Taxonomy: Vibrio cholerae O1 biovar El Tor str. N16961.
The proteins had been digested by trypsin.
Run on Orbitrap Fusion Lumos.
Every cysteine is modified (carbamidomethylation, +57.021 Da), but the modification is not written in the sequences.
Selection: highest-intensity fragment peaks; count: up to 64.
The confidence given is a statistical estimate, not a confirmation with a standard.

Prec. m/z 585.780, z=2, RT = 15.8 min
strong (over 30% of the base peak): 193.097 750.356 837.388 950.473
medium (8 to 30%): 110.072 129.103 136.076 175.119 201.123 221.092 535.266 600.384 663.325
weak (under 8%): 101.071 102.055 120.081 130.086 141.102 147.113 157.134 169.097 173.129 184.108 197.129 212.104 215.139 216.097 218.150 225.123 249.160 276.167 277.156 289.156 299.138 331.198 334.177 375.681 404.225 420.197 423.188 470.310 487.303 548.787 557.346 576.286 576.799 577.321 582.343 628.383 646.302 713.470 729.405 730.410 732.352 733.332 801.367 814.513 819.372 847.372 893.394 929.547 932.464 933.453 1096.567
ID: GYLSSQMQTR (99%)
Modifications: none
Explained intensity: 71%
Backbone bonds with an ion: 8 of 9
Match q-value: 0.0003
From protein: Uncharacterized protein (VC_1158, Q9KSU8)
Residues: 54-63
Observed mass: 1169.545 Da
Residues whose order the peaks leave open: G1-Y2
Annotated peaks: [(175.12, "y1+"), (276.17, "y2+"), (404.23, "y3+"), (535.27, "y4+"), (663.33, "y5+"), (750.36, "y6+"), (375.68, "y6++"), (837.39, "y7+"), (950.47, "y8+"), (221.09, "b2+"), (334.18, "b3+"), (646.30, "y5-NH3+"), (732.35, "y6-H2O+"), (733.33, "y6-NH3+"), (819.37, "y7-H2O+"), (932.46, "y8-H2O+"), (933.45, "y8-NH3+"), (193.10, "a2+"), (173.13, "internal LS-CO"), (201.12, "internal LS"), (216.10, "internal SQ"), (249.16, "internal YL-CO"), (277.16, "internal YL"), (101.07, "immonium Q"), (136.08, "immonium Y")]